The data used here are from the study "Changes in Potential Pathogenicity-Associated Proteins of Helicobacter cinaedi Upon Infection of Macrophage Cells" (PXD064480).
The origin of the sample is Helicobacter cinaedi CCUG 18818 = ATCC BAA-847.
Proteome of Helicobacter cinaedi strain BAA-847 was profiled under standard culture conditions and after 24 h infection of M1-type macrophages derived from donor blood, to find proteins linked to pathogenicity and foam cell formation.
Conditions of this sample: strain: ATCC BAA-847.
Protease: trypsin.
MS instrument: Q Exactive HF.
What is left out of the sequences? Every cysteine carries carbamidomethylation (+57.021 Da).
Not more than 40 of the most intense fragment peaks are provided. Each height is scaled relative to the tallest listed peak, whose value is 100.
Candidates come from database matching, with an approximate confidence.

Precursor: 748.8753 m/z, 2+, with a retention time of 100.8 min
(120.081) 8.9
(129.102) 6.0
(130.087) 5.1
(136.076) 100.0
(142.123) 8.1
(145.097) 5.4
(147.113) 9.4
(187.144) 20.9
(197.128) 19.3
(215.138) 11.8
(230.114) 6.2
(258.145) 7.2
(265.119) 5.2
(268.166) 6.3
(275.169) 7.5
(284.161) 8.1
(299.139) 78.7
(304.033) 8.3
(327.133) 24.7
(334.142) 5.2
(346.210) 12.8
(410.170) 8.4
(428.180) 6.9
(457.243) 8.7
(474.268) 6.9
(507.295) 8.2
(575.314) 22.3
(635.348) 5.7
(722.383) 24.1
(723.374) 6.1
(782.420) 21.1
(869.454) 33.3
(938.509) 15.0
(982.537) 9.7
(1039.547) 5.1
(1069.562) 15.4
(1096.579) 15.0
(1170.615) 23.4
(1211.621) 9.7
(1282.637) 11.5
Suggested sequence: YYTSLFFTQAQK [99%]
PTMs: none
Formula: C72H101N15O20
Matched intensity: 69%
From protein: Membrane protein insertase YidC (yidC, A0AAI8MNE4)
Location: 297-308
Precursor neutral mass: 1495.736 Da
Residues the ladder does not order: none
Peak annotations:
  120.08 Imm-F
  129.10 y1-H2O
  130.09 y1-NH3
  136.08 Imm-Y
  147.11 y1
  230.11 internal TQ
  258.15 y2-NH3
  265.12 internal YT
  275.17 y2
  299.14 a2
  327.13 b2
  346.21 y3
  410.17 b3-H2O
  428.18 b3
  457.24 y4-NH3
  474.27 y4
  575.31 y5
  722.38 y6
  869.45 y7
  982.54 y8
  1069.56 y9
  1170.62 y10
Looks chimeric with: ITADGTGVFQNFVK (2+, m/z 748.89): b2 215.14, y4 507.30, y5 635.35, y6 782.42, y8 938.51, y10 1096.58, y12 1282.64